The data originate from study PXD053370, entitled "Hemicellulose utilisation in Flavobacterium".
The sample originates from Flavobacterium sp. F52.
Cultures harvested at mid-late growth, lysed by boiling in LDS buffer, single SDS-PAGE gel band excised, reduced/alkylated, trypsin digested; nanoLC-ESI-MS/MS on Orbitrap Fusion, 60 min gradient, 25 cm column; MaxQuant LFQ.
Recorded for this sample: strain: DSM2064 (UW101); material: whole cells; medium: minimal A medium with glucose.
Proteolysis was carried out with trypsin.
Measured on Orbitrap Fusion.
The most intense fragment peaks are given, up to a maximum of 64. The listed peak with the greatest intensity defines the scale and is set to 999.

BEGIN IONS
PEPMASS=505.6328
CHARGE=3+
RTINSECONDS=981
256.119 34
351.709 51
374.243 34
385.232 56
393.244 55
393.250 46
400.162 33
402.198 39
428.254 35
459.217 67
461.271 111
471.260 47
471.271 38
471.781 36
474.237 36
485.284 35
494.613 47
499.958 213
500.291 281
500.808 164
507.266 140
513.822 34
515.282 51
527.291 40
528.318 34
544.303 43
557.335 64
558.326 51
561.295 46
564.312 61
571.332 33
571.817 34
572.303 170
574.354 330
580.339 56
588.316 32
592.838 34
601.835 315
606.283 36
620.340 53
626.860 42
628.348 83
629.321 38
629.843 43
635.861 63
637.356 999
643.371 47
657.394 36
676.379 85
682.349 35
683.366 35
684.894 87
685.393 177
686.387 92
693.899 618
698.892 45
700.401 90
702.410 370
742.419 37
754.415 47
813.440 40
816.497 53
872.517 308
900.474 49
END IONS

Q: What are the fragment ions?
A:
m/z 351.71: y6 2+
m/z 374.24: y3
m/z 402.20: internal ASDK
m/z 428.25: y8-NH3 2+
m/z 461.27: y4
m/z 471.27: b9 2+
m/z 499.96: prec-NH3 3+
m/z 500.29: prec-NH3 3+ isotope
m/z 500.81: y9 2+
m/z 515.28: b5
m/z 557.34: y5-NH3
m/z 558.33: y10 2+
m/z 571.33: b11 2+
m/z 574.35: y5
m/z 592.84: y11-H2O 2+
m/z 601.84: y11 2+
m/z 628.35: y12-H2O 2+
m/z 637.36: y12 2+
m/z 643.37: b6
m/z 676.38: b13-NH3 2+
m/z 683.37: b7-NH3
m/z 684.89: b13 2+
m/z 685.39: y6-NH3
m/z 693.90: y13 2+
m/z 700.40: b7
m/z 702.41: y6
m/z 872.52: y8

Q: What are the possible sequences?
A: KIASDKGIQLSQVK
P(correct): 99%